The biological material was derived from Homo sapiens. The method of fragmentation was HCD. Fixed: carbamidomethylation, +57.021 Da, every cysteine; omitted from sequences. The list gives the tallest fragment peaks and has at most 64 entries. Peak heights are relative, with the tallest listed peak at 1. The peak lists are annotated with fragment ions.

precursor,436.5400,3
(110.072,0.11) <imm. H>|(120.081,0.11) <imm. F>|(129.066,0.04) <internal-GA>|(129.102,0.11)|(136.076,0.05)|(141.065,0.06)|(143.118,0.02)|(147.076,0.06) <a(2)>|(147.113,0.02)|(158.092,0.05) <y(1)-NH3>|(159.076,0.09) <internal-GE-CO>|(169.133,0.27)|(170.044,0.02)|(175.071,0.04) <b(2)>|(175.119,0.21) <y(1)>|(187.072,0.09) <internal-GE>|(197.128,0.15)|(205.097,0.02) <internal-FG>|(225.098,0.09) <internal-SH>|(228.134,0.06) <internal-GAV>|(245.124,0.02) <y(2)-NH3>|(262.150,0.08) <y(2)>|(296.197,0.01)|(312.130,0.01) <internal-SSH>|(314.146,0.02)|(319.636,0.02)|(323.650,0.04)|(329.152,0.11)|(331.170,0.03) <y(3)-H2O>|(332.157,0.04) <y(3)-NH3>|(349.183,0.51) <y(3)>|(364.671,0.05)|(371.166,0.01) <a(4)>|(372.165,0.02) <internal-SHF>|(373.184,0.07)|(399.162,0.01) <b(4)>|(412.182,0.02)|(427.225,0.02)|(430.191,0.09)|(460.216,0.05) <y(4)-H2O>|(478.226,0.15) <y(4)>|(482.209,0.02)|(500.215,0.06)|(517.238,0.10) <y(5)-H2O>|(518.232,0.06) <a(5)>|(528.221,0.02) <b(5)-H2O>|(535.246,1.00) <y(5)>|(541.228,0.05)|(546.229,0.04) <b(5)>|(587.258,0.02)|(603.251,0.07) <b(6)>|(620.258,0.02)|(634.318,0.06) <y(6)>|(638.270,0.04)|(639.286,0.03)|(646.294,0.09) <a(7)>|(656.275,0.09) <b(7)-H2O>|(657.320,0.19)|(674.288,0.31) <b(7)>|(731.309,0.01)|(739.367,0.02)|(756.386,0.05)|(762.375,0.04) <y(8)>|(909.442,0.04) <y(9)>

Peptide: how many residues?
13 residues.

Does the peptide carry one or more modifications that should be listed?
No reportable modification.

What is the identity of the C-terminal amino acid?
It is arginine (R).

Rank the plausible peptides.
SSSHFGAVGESSR
Probability: 90%
Could also be: none

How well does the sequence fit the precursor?
Compared with the calculated m/z (436.5373), the error amounts to +6.1 ppm.